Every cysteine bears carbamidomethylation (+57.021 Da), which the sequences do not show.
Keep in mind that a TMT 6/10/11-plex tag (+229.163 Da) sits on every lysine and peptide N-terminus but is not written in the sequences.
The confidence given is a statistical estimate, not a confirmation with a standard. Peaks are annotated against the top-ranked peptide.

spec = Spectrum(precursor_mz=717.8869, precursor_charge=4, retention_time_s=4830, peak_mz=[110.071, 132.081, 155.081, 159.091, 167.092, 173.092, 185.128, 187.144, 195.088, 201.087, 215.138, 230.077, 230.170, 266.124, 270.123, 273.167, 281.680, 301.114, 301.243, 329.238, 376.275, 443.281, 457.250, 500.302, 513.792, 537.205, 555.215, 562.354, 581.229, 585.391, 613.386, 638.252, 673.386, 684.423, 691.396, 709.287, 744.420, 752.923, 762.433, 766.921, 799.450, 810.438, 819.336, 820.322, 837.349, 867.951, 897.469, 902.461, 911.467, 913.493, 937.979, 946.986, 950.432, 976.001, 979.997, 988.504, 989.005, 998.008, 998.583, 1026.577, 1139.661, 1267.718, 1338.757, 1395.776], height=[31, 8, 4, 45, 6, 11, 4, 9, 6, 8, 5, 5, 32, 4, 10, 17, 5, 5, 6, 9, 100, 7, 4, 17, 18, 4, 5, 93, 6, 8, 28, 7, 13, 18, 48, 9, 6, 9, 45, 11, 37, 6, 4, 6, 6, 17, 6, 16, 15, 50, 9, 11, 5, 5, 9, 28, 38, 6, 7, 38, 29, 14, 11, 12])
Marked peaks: 376.275 (y1) | 562.354 (y2) | 281.680 (y2^2+) | 691.396 (y3) | 762.433 (y4) | 329.238 (b1) | 443.281 (b2) | 500.302 (b3) | 613.386 (b4) | 684.423 (b5) | 799.450 (b6) | 913.493 (b7) | 1026.577 (b8) | 1139.661 (b9) | 1267.718 (b10) | 1338.757 (b11) | 1395.776 (b12) | 766.921 (b13^2+) | 810.438 (b14^2+) | 867.951 (b15^2+) | 911.467 (b16^2+) | 946.986 (b17^2+) | 273.167 (y2-NH3^2+) | 673.386 (y3-H2O) | 744.420 (y4-H2O) | 902.461 (b16-H2O^2+) | 937.979 (b17-H2O^2+) | 988.504 (b18-H2O^2+) | 989.005 (b18-NH3^2+) | 301.243 (a1) | 585.391 (a4) | 998.583 (a8) | 155.081 (internal-AT-H2O) | 167.092 (internal-GH-CO) | 173.092 (internal-AT) | 185.128 (internal-IA) | 187.144 (internal-TI-CO) | 195.088 (internal-GH) | 201.087 (internal-AE) | 215.138 (internal-TI) | 230.077 (internal-DN) | 266.124 (internal-AGH) | 301.114 (internal-ADN) | 110.071 (H immonium) | 159.091 (W immonium) | 230.170 (intact tag)
Plausible peptides:
1. VNGIADNLIQAGHSDSATIAEWK (0.99)
Molecular formula: C120[13C]8H204N32[15N]2O40; Explained intensity: 88%; Backbone bonds with an ion: 21 of 22; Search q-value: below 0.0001; Precursor neutral mass: 2867.518 Da; Residues whose order the peaks leave open: T18-I19

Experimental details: Source organism: Drosophila melanogaster. The peptides come from proteins digested with trypsin. Instrument = Orbitrap Fusion; fragmentation = HCD.